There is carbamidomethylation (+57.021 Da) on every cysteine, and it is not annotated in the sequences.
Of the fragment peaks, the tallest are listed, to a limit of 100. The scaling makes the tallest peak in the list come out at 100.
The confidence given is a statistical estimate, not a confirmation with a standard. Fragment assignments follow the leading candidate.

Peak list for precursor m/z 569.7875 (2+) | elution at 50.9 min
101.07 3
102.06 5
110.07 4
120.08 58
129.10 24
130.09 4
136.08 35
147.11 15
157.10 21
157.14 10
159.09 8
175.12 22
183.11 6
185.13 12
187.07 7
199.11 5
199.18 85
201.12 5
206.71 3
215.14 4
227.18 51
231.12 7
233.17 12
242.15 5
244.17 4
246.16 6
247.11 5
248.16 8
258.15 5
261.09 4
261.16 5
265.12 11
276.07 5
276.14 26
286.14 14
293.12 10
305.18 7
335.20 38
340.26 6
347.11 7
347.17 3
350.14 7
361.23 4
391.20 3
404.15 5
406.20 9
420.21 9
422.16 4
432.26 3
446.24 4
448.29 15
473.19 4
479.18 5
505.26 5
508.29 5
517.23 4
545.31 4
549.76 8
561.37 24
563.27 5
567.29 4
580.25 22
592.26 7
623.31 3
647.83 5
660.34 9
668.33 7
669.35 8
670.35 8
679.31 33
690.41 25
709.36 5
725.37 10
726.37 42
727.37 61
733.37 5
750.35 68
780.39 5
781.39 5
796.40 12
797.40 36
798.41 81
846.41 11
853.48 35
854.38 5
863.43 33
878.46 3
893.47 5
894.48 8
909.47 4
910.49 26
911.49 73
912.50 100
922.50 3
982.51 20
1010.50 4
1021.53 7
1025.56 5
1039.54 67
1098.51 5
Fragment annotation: 750.35 y7 | 120.08 immonium F | 679.31 y6 | 863.43 y8 | 276.14 b3 | 129.10 y1-18 | 580.25 y5 | 147.11 y1 | 846.41 y8-17 | 420.21 y4 | 305.18 y3 | 1010.50 y9 | 130.09 y1-17 | 101.07 a2
First choice: GAFLAVCDASK [very high]
Mods: only the fixed ones; Monoisotopic mass: 1137.5488 Da; Intensity explained: 20%; Bond coverage: 8 of 10; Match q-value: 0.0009; Taxon: Homo sapiens; Neutral mass: 1137.560 Da; Termini: one end was not made by the enzyme

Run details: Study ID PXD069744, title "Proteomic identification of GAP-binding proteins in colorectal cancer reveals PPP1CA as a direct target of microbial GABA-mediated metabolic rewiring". Source organism: Homo sapiens. Sample conditions: strain: RKO; material: cell lysate; health: colorectal cancer; treatment: glyceraldehyde 3-phosphate. Proteolysis was carried out with trypsin. Spectra were recorded on Orbitrap Fusion Lumos using HCD fragmentation.